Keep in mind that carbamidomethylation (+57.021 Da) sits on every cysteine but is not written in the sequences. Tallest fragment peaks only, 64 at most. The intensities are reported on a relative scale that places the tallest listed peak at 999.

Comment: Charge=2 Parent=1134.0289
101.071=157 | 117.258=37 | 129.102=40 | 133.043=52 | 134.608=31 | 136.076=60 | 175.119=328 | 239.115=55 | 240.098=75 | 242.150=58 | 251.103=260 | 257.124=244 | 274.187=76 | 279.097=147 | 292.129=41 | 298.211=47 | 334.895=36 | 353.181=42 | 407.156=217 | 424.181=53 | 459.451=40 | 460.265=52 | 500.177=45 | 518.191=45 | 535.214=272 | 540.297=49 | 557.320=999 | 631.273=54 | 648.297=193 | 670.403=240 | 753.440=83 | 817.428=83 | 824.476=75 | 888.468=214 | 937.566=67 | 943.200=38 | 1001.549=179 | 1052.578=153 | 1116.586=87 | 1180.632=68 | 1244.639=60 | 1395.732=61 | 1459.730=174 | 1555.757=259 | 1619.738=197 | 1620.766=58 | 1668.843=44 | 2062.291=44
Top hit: DYQQLCSQQDLAM(ox)LPWVR - 0.99
Mods: oxidation on M13 | Elemental formula: C98H151N27O31S2 | Calculated mass: 2266.0511 Da | Backbone bonds with an ion: 15 of 17 | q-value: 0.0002 | Organism: Homo sapiens | Order not fixed by the main ion series: D1-Y2, S7-Q8
Matched peaks:
557.320 → y4
175.119 → y1
535.214 → b4
251.103 → a2
1555.757 → y13-CH4SO
257.124 → QQ internal
670.403 → y5
407.156 → b3
888.468 → y7
648.297 → b5
1001.549 → y8
1459.730 → y12
101.071 → imm. Q
279.097 → b2
1116.586 → y9
817.428 → y6
753.440 → y6-CH4SO
274.187 → y2
824.476 → y7-CH4SO
937.566 → y8-CH4SO
1395.732 → y12-CH4SO
1244.639 → y10
136.076 → imm. Y
242.150 → QL internal
631.273 → b5-NH3
133.043 → imm. C(cam)
460.265 → y3
540.297 → y4-NH3
518.191 → b4-NH3
1668.843 → y14-CH4SO
292.129 → YQ internal

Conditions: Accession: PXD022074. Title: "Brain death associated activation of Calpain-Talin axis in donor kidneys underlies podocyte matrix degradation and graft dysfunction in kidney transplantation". Source organism: Homo sapiens. Experimental condition: run type: fraction series; material: kidney cortex biopsy, pooled; fraction: gel slice 17. Enzyme: trypsin. The instrument used was Q Exactive HF.